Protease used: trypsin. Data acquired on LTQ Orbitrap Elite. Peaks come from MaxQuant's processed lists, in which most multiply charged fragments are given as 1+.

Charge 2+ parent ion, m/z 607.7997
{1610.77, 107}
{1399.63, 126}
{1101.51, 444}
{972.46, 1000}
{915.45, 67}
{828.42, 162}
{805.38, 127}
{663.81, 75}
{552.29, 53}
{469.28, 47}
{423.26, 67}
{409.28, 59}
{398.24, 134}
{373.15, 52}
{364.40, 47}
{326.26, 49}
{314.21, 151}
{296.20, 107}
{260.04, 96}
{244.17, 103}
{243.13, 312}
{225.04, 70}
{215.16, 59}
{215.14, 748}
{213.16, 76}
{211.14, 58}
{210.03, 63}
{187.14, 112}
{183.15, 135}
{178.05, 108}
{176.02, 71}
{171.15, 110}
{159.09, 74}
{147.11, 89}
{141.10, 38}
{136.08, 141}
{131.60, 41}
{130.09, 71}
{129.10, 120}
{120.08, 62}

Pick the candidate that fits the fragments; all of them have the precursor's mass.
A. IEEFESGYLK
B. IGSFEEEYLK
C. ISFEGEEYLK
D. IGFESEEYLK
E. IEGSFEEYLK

E. Tally of matched b and y ions: 5 for A, 4 for B, 4 for C, 4 for D and 8 for E.

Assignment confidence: 0.99
Marked peaks: {"120.08": "F immonium", "129.10": "y1-H2O", "130.09": "y1-NH3", "136.08": "Y immonium", "147.11": "y1", "215.14": "a2", "243.13": "b2", "423.26": "y3", "552.29": "y4", "828.42": "y6", "915.45": "y7", "972.46": "y8", "1101.51": "y9"}